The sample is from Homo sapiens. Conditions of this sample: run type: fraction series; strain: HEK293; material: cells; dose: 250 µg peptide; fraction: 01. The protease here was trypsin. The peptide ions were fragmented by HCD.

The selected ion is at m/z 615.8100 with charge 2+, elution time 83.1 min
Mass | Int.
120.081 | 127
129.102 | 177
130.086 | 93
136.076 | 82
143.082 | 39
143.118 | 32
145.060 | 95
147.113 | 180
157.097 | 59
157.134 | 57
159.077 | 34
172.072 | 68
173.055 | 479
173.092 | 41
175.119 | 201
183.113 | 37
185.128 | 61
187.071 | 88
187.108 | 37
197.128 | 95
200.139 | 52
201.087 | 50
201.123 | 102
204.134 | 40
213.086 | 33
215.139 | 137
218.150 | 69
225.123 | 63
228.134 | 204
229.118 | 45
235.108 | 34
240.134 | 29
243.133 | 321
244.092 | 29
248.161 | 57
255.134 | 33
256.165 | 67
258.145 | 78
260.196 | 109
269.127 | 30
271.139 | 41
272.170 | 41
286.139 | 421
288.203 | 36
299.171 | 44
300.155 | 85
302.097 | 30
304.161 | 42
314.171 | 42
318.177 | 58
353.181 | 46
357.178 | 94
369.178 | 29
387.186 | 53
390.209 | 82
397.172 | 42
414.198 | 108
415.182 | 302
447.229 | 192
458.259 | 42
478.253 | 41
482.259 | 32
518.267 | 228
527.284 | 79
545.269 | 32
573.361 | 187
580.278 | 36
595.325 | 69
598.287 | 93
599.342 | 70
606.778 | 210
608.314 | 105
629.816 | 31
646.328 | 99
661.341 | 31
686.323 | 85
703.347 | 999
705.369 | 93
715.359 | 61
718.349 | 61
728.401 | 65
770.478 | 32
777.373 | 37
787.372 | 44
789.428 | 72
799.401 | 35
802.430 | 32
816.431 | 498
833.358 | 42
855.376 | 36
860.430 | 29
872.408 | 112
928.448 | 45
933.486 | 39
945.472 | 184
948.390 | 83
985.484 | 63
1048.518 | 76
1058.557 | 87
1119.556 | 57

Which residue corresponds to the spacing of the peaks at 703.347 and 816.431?
The separation is 113.084, consistent with leucine or isoleucine (L/I) at residue mass 113.084.

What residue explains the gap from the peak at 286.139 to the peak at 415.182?
The separation is 129.043, consistent with glutamate (E) at residue mass 129.043.

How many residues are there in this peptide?
Its length is 11 residues.

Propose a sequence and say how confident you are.
[+43.0058]-ELEIGQAGSQR
Probability: 90%

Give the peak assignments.
175.12 [y1]; 390.21 [y3]; 447.23 [y4]; 518.27 [y5]; 646.33 [y6]; 703.35 [y7]; 816.43 [y8]; 945.47 [y9]; 1058.56 [y10]; 173.06 [b1]; 286.14 [b2]; 415.18 [b3]; 686.32 [y7-NH3]; 799.40 [y8-NH3]; 397.17 [b3-H2O]; 145.06 [a1]; 258.15 [a2]; 387.19 [a3]; 215.14 [internal-LE-CO]; 225.12 [internal-LE-H2O]; 243.13 [internal-LE]; 299.17 [internal-IGQ]; 300.16 [internal-EIG]